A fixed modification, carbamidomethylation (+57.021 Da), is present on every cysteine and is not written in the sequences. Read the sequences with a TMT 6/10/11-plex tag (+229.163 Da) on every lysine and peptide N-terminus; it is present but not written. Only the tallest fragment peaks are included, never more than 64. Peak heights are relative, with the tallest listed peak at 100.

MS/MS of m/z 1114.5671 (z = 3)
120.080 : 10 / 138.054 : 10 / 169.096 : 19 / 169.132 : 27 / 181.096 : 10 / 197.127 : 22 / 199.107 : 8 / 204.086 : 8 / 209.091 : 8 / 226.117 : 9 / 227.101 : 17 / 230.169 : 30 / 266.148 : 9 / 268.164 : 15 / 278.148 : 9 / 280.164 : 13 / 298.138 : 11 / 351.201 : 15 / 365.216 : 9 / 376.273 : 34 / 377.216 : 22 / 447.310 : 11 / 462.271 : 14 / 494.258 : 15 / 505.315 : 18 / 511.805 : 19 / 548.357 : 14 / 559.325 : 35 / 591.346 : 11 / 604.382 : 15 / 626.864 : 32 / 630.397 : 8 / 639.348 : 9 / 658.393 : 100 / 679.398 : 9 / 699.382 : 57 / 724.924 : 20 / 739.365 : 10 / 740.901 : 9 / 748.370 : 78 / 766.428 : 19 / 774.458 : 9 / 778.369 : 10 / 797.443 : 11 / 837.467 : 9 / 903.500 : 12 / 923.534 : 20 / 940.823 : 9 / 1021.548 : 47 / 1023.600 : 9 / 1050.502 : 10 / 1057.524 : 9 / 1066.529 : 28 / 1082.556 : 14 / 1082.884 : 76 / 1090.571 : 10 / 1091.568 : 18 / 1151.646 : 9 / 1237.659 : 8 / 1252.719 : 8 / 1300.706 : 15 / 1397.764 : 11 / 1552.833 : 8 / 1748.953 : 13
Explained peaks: 376.273 = y1+; 447.310 = y2+; 548.357 = y3+; 679.398 = y4+; 766.428 = y5+; 837.467 = y6+; 1021.548 = y8+; 748.370 = y12++; 559.325 = b3+; 658.393 = b4+; 923.534 = b7+; 1151.646 = b9+; 1090.571 = y9-H3PO4+; 1300.706 = y11-H3PO4+; 1397.764 = y12-H3PO4+; 699.382 = y12-H3PO4++; 739.365 = y12-H2O++; 1748.953 = b16-H3PO4+; 630.397 = a4+; 169.096 = PA internal; 169.132 = VP-CO internal; 181.096 = TP-H2O internal; 197.127 = VP internal; 199.107 = TP internal; 266.148 = PPA internal; 268.164 = PAV internal; 365.216 = VPPA internal; 494.258 = PPAVE internal; 230.169 = tag ion
Top hit: LSEVPPAVES(+79.97)GASVITPPIS(+79.97)PSASMTAK (0.75); alternatively LSEVPPAVESGASVIT(+79.97)PPIS(+79.97)PSASMTAK (0.20)
The doubt is over which residue is modified.
Source protein: non-specific serine/threonine protein kinase (bmp2k, A0A0R4IUS2)
Position in protein: 762-789
Organism: Danio rerio
Neutral mass: 3340.679 Da

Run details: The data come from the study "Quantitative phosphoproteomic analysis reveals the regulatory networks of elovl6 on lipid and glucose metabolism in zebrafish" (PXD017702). The sample originates from Danio rerio. The study asks how loss of the fatty acid elongase elovl6 rewires lipid and glucose metabolism in zebrafish liver. Livers of wild-type and elovl6 knockout fish (three fish pooled per sample, three samples per genotype) were analysed by transcriptomics, TMT proteomics and TMT phosphoproteomics. These runs are high-pH fractions of one TMT-labelled, phosphopeptide-enriched pool holding both genotypes. Conditions of this sample: material: liver; extract: IMAC phosphopeptide enrichment; tmt mix: wild type and elovl6 knockout livers. Digest: trypsin. For these measurements the instrument was Q Exactive Plus and fragmentation was done by HCD.